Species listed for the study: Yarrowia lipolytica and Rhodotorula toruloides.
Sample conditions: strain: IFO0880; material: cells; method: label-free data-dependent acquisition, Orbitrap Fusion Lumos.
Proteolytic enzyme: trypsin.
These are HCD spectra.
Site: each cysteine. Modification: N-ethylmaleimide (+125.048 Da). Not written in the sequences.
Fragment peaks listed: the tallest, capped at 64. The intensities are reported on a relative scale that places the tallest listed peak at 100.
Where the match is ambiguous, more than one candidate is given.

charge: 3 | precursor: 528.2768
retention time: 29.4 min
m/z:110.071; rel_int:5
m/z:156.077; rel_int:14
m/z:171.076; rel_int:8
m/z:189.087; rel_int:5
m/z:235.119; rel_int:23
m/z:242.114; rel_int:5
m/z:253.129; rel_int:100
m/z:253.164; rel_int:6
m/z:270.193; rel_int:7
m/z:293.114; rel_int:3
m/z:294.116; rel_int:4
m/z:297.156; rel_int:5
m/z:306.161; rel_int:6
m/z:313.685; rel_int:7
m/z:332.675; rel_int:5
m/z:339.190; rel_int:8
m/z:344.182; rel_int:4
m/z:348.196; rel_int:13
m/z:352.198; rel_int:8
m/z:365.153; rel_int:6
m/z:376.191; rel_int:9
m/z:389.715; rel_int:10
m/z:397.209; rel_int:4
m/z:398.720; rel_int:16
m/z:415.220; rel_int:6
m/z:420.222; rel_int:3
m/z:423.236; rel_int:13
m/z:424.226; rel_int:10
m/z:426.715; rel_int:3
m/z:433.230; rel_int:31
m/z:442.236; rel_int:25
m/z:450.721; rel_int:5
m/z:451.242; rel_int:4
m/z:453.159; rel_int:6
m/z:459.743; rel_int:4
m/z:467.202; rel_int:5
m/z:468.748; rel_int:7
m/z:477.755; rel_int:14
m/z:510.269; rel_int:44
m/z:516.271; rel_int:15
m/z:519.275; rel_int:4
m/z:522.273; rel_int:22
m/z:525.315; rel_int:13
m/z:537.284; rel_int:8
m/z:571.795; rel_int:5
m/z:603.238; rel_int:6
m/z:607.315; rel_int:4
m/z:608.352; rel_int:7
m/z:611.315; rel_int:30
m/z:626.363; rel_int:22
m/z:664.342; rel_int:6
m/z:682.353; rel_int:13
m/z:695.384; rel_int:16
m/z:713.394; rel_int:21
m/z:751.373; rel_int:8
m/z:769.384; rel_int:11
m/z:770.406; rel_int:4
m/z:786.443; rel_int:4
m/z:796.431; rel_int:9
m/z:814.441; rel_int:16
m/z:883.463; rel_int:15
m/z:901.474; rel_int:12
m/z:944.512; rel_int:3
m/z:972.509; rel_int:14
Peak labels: 110.07 is imm(H) | 156.08 is y1 | 171.08 is int. TS-H2O | 189.09 is int. TS | 235.12 is y2-H2O | 253.13 is y2 | 253.16 is b2-NH3 | 270.19 is b2 | 297.16 is y6-H2O++ | 306.16 is y6++ | 313.69 is b6++ | 332.68 is y7-H2O++ | 348.20 is b7-H2O++ | 352.20 is y3 | 376.19 is y8-H2O++ | 398.72 is b8-H2O++ | 423.24 is y4 | 426.72 is y9-H2O++ | 442.24 is b9-H2O++ | 451.24 is b9++ | 477.76 is b10-H2O++ | 510.27 is y5 | 522.27 is precursor-H2O+++ | 525.32 is b5 | 537.28 is b11++ | 571.80 is b12-H2O++ | 607.32 is b13-H2O++ | 608.35 is b6-H2O | 611.32 is y6 | 626.36 is b6 | 664.34 is y7-H2O | 682.35 is y7 | 695.38 is b7-H2O | 713.39 is b7 | 751.37 is y8-H2O | 769.38 is y8 | 786.44 is a8 | 796.43 is b8-H2O | 814.44 is b8 | 883.46 is b9-H2O | 901.47 is b9 | 944.51 is a10 | 972.51 is b10
Interpretation: LRPSATSTSATSAVPH
How sure: 99%
PTMs: none
Formula: C66H111N21O24
Theoretical neutral mass: 1581.8111 Da
Matched intensity: 80%
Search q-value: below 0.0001
Precursor neutral mass: 1581.809 Da
Cleavage: one end was not made by the enzyme
Residues the ladder does not order: L1-R2, P3-A5